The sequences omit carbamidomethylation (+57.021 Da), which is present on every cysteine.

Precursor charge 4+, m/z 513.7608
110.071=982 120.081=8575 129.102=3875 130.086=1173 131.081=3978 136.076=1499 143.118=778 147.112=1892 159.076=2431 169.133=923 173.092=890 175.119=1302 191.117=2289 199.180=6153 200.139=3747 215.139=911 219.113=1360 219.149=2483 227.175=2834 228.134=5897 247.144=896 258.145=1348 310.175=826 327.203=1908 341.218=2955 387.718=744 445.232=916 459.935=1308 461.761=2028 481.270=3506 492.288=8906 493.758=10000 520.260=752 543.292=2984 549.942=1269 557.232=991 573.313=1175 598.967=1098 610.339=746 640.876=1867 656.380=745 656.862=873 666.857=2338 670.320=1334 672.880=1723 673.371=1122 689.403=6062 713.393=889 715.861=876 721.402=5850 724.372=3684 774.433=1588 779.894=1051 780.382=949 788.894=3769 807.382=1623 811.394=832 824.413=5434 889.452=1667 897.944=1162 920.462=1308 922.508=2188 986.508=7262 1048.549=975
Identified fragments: 147.112 [y1 +K]; 310.175 [y2 +Y]; 557.232 [y4 +CS]; 670.320 [y5 +L]; 807.382 [y6 +H]; 920.462 [y7 +I]; 1048.549 [y8 +K]; 666.857 [y11++ +NGL]; 724.372 [y12++ +D]; 788.894 [y13++ +E]; 824.413 [y14++ +A]; 549.942 [y14+++]; 897.944 [y15++ +F]; 598.967 [y15+++]; 159.076 [b2 +SA]; 258.145 [b3 +V]; 129.102 [y1-H2O]; 130.086 [y1-NH3]; 715.861 [y12-NH3++]; 779.894 [y13-H2O++]; 780.382 [y13-NH3++]; 131.081 [a2]; 110.071 [immonium H]; 120.081 [immonium F]; 136.076 [immonium Y]
Top candidate: SAVFAEDNGLKIHLCSYK [0.99]
Mods: only the fixed ones | Formula: C91H142N24O28S | Theoretical neutral mass: 2051.0146 Da | Bonds covered: 13 of 17

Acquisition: Experimental condition: run type: standard. Ion dissociation was performed by HCD. These are synthetic peptides, not a digest.